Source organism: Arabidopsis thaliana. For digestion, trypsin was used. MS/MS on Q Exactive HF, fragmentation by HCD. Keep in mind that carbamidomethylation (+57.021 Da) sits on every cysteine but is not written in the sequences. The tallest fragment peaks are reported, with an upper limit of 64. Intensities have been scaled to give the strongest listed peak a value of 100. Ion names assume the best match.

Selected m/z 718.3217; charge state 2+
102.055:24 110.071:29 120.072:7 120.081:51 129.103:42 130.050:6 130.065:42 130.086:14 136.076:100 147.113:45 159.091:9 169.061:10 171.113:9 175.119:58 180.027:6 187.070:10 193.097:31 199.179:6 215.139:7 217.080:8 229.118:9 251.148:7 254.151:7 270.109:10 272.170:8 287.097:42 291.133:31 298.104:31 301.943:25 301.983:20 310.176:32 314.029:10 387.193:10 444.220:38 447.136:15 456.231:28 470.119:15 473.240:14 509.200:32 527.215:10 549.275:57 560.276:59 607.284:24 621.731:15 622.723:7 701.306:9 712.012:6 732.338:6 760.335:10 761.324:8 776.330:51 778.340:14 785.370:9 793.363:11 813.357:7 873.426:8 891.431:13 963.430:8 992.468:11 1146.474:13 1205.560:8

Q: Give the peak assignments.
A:
147.11,y1
310.18,y2
473.24,y3
560.28,y4
778.34,y5
891.43,y6
992.47,y7
187.07,b2
129.10,y1-H2O
130.09,y1-NH3
760.34,y5-H2O
761.32,y5-NH3
873.43,y6-H2O
169.06,b2-H2O
298.10,b3-H2O
527.22,b5-H2O
102.06,a1
136.08,Imm-Y
159.09,Imm-W

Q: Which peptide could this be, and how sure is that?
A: EGEQTLW[Dioxidation]SYYK (0.90)

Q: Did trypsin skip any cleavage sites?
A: It has none.

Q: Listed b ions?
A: b2.

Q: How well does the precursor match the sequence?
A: Using the theoretical m/z of 718.3224, one obtains an error of -1.0 ppm.